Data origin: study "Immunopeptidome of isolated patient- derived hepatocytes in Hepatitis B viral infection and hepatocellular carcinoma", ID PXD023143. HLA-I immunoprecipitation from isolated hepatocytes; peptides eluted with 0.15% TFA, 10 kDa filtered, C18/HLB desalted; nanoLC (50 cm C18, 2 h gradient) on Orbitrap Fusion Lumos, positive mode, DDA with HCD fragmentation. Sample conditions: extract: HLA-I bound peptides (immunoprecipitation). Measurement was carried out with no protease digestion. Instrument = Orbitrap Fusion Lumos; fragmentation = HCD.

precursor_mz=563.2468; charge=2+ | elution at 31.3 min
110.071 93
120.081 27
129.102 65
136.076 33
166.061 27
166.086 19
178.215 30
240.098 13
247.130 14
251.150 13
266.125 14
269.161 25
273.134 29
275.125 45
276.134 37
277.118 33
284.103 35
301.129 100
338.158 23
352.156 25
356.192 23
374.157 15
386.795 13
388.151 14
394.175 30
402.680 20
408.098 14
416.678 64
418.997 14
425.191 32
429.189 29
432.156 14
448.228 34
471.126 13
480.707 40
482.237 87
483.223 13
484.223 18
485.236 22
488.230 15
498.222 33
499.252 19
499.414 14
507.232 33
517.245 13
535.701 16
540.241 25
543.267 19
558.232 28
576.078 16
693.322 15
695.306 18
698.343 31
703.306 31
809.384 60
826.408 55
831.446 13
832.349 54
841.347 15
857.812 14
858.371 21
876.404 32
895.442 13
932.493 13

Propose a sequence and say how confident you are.
HHHAGYEQF - high

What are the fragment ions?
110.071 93 immonium H
120.081 27 immonium F
129.102 65 none
136.076 33 immonium Y
166.061 27 none
166.086 19 y1
178.215 30 none
240.098 13 none
247.130 14 a2
251.150 13 none
266.125 14 internal-HAG
269.161 25 none
273.134 29 none
275.125 45 b2
276.134 37 y2-H2O
277.118 33 y2-NH3
284.103 35 none
301.129 100 none
338.158 23 none
352.156 25 b6++
356.192 23 none
374.157 15 none
386.795 13 none
388.151 14 none
394.175 30 b3-H2O
402.680 20 none
408.098 14 none
416.678 64 b7++
418.997 14 none
425.191 32 none
429.189 29 none
432.156 14 none
448.228 34 none
471.126 13 none
480.707 40 b8++
482.237 87 none
483.223 13 b4
484.223 18 none
485.236 22 none
488.230 15 none
498.222 33 none
499.252 19 none
499.414 14 none
507.232 33 none
517.245 13 none
535.701 16 none
540.241 25 b5
543.267 19 none
558.232 28 none
576.078 16 none
693.322 15 none
695.306 18 none
698.343 31 none
703.306 31 b6
809.384 60 none
826.408 55 none
831.446 13 none
832.349 54 b7
841.347 15 none
857.812 14 none
858.371 21 none
876.404 32 none
895.442 13 none
932.493 13 none
Likely interfering peptide: YHQNVESHL (2+, m/z 563.77): 269.161 y2, 301.129 b2, 356.192 y3, 429.189 b3, 485.236 y4, 698.343 y6, 826.408 y7, 858.371 b7